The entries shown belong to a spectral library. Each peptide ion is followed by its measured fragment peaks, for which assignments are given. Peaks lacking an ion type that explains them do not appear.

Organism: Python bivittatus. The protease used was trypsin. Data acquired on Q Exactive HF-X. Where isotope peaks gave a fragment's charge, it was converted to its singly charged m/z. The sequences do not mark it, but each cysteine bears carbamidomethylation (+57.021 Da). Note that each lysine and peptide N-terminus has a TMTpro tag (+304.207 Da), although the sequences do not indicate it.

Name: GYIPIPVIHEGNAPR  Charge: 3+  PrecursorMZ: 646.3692
110.072 <14%> [imm(H)]
136.076 <4%> [imm(Y)]
169.133 <13%> [internal PV-CO]
175.119 <3%> [y1]
183.149 <6%> [internal IP-CO]
197.128 <15%> [internal PV]
211.144 <2%> [internal IP]
223.155 <1%> [internal IH-CO]
239.114 <1%> [internal HE-CO]
249.098 <1%> [internal HE-H2O]
251.150 <4%> [internal IH]
255.145 <6%> [y2-NH3]
267.109 <4%> [internal HE]
272.172 <4%> [y2]
305.214 <3%> [cleaved tag]
310.212 <2%> [internal IPV]
343.209 <2%> [y3]
362.236 <7%> [b1]
380.193 <2%> [internal IHE]
438.173 <1%> [internal HEGN]
440.224 <1%> [y4-NH3]
447.271 <2%> [internal PVIH]
497.304 <7%> [a2]
514.273 <20%> [y5]
525.299 <52%> [b2]
576.314 <2%> [internal PVIHE]
610.388 <12%> [a3]
625.307 <1%> [y6-H2O]
638.383 <100%> [b3]
643.315 <21%> [y6]
735.435 <10%> [b4]
763.347 <3%> [y7-NH3]
780.374 <46%> [y7]
820.525 <5%> [a5]
848.520 <23%> [b5]
893.458 <24%> [y8]
992.527 <4%> [y9]
993.531 <5%> [y9 iso1]
1044.641 <1%> [b7]
1072.557 <4%> [y10-NH3]
1089.579 <63%> [y10]
1202.662 <2%> [y11]
Chance of being right: 0.99

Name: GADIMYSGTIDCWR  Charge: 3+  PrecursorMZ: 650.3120
112.087 <2%> [imm(R-NH3)]
136.076 <86%> [imm(Y)]
145.061 <1%> [internal SG]
158.092 <3%> [y1-NH3]
159.077 <2%> [internal GT]
159.092 <4%> [imm(W)]
175.119 <16%> [y1]
201.124 <1%> [internal DI-CO]
223.108 <4%> [internal YS-CO]
228.098 <2%> [internal SGT-H2O]
229.118 <1%> [internal DI]
233.092 <2%> [internal YS-H2O]
246.108 <2%> [internal SGT]
251.102 <3%> [internal YS]
276.065 <2%> [internal DC]
305.214 <6%> [cleaved tag]
319.123 <3%> [internal CW-CO]
344.172 <6%> [y2-NH3]
347.118 <2%> [internal CW]
361.198 <4%> [y2]
389.149 <1%> [internal IDC]
433.273 <5%> [b2]
504.203 <3%> [y3-NH3]
521.229 <29%> [y3]
548.300 <100%> [b3]
619.228 <3%> [y4-NH3]
633.389 <7%> [a4]
636.256 <24%> [y4]
661.384 <81%> [b4]
749.339 <13%> [y5]
764.430 <3%> [a5]
792.424 <53%> [b5]
850.388 <8%> [y6]
889.399 <5%> [y7-H2O]
907.408 <12%> [y7]
927.494 <1%> [a6]
955.486 <2%> [b6]
976.431 <5%> [y8-H2O]
994.442 <14%> [y8]
1139.494 <9%> [y9-H2O]
1157.504 <18%> [y9]
1182.583 <1%> [b9-H2O]
Chance of being right: 0.99

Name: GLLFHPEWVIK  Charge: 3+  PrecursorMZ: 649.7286
110.072 <99%> [imm(H)]
120.081 <16%> [imm(F)]
159.092 <11%> [imm(W)]
199.108 <15%> [internal PE-CO]
227.103 <34%> [internal PE]
235.119 <6%> [internal HP]
257.140 <3%> [internal FH-CO]
258.160 <7%> [internal WV-CO]
285.135 <3%> [internal FH]
286.155 <5%> [internal WV]
305.214 <10%> [cleaved tag]
316.129 <3%> [internal EW]
362.236 <7%> [b1]
413.182 <32%> [internal PEW]
447.325 <5%> [a2]
451.320 <99%> [y1]
475.320 <26%> [b2]
512.250 <15%> [internal PEWV]
560.409 <6%> [a3]
564.404 <98%> [y2]
588.404 <69%> [b3]
625.333 <2%> [internal PEWVI]
663.473 <36%> [y3]
707.478 <18%> [a4]
735.473 <100%> [b4]
844.536 <28%> [a5]
849.552 <28%> [y4]
872.531 <52%> [b5]
960.582 <2%> [y5-H2O]
969.579 <3%> [b6]
978.594 <7%> [y5]
1070.631 <10%> [a7]
1075.647 <31%> [y6]
1098.627 <31%> [b7]
1194.696 <6%> [y7-H2O]
1212.701 <2%> [y7]
1256.711 <16%> [a8]
1284.704 <15%> [b8]
1355.778 <4%> [a9]
1383.771 <14%> [b9]
1496.855 <4%> [b10]
1947.169 <8%> [precursor]
Chance of being right: 0.99

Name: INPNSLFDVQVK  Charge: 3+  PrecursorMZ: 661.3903
120.081 <25%> [imm(F)]
173.128 <4%> [internal SL-CO]
183.113 <8%> [internal SL-H2O]
187.108 <9%> [internal DV-CO]
200.139 <3%> [internal VQ-CO]
201.123 <5%> [internal SL]
212.103 <11%> [internal NP]
215.102 <5%> [internal DV]
228.134 <9%> [internal VQ]
235.108 <3%> [internal FD-CO]
263.103 <10%> [internal FD]
281.124 <13%> [internal PNS-H2O]
299.135 <6%> [internal PNS]
305.214 <11%> [cleaved tag]
343.161 <2%> [internal DVQ]
362.171 <2%> [internal FDV]
376.186 <6%> [internal LFD]
390.303 <6%> [a1]
418.298 <33%> [b1]
451.320 <100%> [y1]
463.218 <2%> [internal SLFD]
504.345 <2%> [a2]
532.342 <92%> [b2]
550.388 <63%> [y2]
674.314 <6%> [internal PNSLFD]
678.447 <33%> [y3]
726.410 <4%> [b4-NH3]
743.437 <30%> [b4]
777.515 <11%> [y4]
812.458 <100%> [b5-H2O]
830.469 <85%> [b5]
875.514 <3%> [y5-NH3]
892.541 <12%> [y5]
915.557 <5%> [a6]
925.540 <15%> [b6-H2O]
926.532 <3%> [b6-NH3]
943.553 <19%> [b6]
1039.610 <8%> [y6]
1090.623 <4%> [b7]
1188.620 <8%> [b8-NH3]
1205.648 <21%> [b8]
1304.716 <2%> [b9]
Chance of being right: 0.99

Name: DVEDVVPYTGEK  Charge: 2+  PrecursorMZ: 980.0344
136.076 <5%> [imm(Y)]
305.214 <32%> [cleaved tag]
420.241 <24%> [b1]
451.320 <69%> [y1]
491.315 <3%> [a2]
519.311 <10%> [b2]
562.353 <3%> [y2-H2O]
580.364 <4%> [y2]
637.384 <19%> [y3]
648.353 <8%> [b3]
738.432 <16%> [y4]
763.379 <57%> [b4]
834.452 <5%> [a5]
844.431 <4%> [b5-H2O]
862.449 <53%> [b5]
901.497 <5%> [y5]
933.524 <5%> [a6]
961.515 <61%> [b6]
998.548 <100%> [y6]
1097.617 <14%> [y7]
1196.686 <5%> [y8]
Chance of being right: 0.99